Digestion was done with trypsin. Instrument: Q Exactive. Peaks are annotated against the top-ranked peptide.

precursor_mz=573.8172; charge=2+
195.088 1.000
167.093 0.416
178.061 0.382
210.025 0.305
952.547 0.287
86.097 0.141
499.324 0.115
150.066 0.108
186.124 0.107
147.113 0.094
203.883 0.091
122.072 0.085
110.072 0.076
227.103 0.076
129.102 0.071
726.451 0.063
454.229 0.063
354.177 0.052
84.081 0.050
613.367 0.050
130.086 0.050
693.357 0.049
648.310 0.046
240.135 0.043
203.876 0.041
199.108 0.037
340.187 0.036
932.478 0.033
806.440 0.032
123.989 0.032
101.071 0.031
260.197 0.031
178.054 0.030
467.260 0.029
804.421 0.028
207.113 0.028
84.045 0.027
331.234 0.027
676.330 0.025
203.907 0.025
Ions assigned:
* 147.113 = y1 +K
* 260.197 = y2 +I
* 331.234 = y3 +A
* 499.324 = y5 +PA
* 613.367 = y6 +N
* 726.451 = y7 +I
* 952.547 = y9 +PE
* 195.088 = b2 +GH
* 648.310 = b6
* 129.102 = y1-H2O
* 130.086 = y1-NH3
* 167.093 = a2
* 199.108 = int. PE-CO
* 227.103 = int. PE
* 240.135 = int. PAA
* 340.187 = int. PEI
* 354.177 = int. NPAA
* 454.229 = int. PEIN
* 84.045 = imm(E-H2O)
* 84.081 = imm(K-NH3)
* 86.097 = imm(L/I)
* 110.072 = imm(H)
Putative peptide: GHPEINPAAIK (99%)
Modifications: none; Elemental formula: C51H83N15O15; Calculated monoisotopic mass: 1145.6193 Da; Mass error: +0.5 ppm; Intensity explained: 66%; Backbone bonds with an ion: 7 of 10; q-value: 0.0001; Residues whose order the peaks leave open: G1-H2, P3-E4, P7-A8